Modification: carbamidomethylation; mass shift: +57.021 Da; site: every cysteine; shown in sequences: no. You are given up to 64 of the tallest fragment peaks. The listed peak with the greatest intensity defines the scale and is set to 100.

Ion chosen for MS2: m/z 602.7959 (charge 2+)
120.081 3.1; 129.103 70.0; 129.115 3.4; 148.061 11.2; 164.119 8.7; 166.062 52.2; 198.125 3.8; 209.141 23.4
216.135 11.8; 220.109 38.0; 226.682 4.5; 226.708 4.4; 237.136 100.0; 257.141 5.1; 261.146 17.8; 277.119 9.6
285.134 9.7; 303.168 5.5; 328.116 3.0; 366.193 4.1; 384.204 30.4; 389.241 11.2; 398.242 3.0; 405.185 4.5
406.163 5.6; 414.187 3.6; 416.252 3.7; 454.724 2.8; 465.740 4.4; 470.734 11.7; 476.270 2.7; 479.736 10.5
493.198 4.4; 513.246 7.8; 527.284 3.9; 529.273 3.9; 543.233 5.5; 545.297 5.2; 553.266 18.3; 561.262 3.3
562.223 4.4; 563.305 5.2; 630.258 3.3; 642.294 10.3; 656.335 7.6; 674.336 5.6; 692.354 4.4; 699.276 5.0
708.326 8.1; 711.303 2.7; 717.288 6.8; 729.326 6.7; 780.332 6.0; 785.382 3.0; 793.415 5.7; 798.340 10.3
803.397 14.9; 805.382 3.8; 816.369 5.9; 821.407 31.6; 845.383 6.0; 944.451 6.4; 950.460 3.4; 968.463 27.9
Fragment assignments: 237.14: b2, 384.20: b3, 968.46: y8, 209.14: a2, 553.27: y9++, 261.15: y2, 216.14: SK internal, 148.06: y1, 389.24: y3, 642.29: b5, 798.34: b7-H2O, 285.13: HF internal, 277.12: FE internal, 513.25: b4, 729.33: b6, 944.45: b8, 406.16: FEE internal, 674.34: y6-H2O, 303.17: SSK internal, 563.31: y5, 545.30: y5-H2O, 257.14: HF-CO internal, 692.35: y6, 493.20: FEES internal, 366.19: b3-H2O, 529.27: b9++, 198.13: SK-H2O internal, 416.25: SSKL internal, 950.46: y8-H2O, 120.08: Imm-F, 476.27: y4, 711.30: b6-H2O
Peptide call: VHFEESSKLE
Estimated confidence: 99%
Elemental formula: C53H81N13O19
Cleavages seen: 9 of 9
Protein's organism: Homo sapiens
Neutral mass: 1203.577 Da
Stretches of unproven order: none

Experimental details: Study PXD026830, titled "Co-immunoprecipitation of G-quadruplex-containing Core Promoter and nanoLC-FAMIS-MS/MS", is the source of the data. Sample: Homo sapiens. Conditions of this sample: strain: HEK293T; material: nuclear extract; extract: pull-down with biotinylated G4-containing core promoter DNA; treatment: vehicle (DMSO). Digestion protease: trypsin. MS2 spectra: HCD, acquired on Orbitrap Exploris 480.